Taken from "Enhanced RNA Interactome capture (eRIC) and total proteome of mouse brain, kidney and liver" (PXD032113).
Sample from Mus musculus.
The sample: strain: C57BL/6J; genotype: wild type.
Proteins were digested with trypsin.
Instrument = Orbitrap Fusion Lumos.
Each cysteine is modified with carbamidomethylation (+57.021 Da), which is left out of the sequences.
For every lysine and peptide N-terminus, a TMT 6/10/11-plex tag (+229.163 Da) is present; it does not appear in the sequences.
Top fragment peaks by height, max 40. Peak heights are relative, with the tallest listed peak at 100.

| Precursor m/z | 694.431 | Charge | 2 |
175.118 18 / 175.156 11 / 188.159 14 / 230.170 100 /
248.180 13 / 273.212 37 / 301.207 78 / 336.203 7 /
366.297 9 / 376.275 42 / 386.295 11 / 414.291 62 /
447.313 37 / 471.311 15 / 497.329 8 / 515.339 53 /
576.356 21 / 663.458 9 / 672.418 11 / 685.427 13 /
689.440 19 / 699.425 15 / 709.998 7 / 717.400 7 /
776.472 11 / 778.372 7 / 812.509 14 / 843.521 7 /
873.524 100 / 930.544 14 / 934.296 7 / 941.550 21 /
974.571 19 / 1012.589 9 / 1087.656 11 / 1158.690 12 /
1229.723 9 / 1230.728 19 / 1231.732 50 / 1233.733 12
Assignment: ALTPSIEAK
P(correct): 0.99
Modifications: only the fixed ones; Formula: C57[13C]8H112N12[15N]2O18; Theoretical neutral mass: 1386.8488 Da; Share of listed intensity explained: 74%; Cleavages seen: 8 of 8; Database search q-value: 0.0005; Organism: Mus musculus; Residues the ladder does not order: none
Explained peaks:
175.118 18 (unassigned) / 175.156 11 (unassigned) / 188.159 14 (unassigned) / 230.170 100 (tag ion) /
248.180 13 (unassigned) / 273.212 37 (a1) / 301.207 78 (b1) / 336.203 7 (unassigned) /
366.297 9 (unassigned) / 376.275 42 (y1) / 386.295 11 (a2) / 414.291 62 (b2) /
447.313 37 (y2) / 471.311 15 (unassigned) / 497.329 8 (b3-H2O) / 515.339 53 (b3) /
576.356 21 (y3) / 663.458 9 (unassigned) / 672.418 11 (y4-NH3) / 685.427 13 (prec-H2O++) /
689.440 19 (y4) / 699.425 15 (b5) / 709.998 7 (unassigned) / 717.400 7 (unassigned) /
776.472 11 (y5) / 778.372 7 (unassigned) / 812.509 14 (b6) / 843.521 7 (unassigned) /
873.524 100 (y6) / 930.544 14 (unassigned) / 934.296 7 (unassigned) / 941.550 21 (b7) /
974.571 19 (y7) / 1012.589 9 (b8) / 1087.656 11 (y8) / 1158.690 12 (unassigned) /
1229.723 9 (unassigned) / 1230.728 19 (unassigned) / 1231.732 50 (unassigned) / 1233.733 12 (unassigned)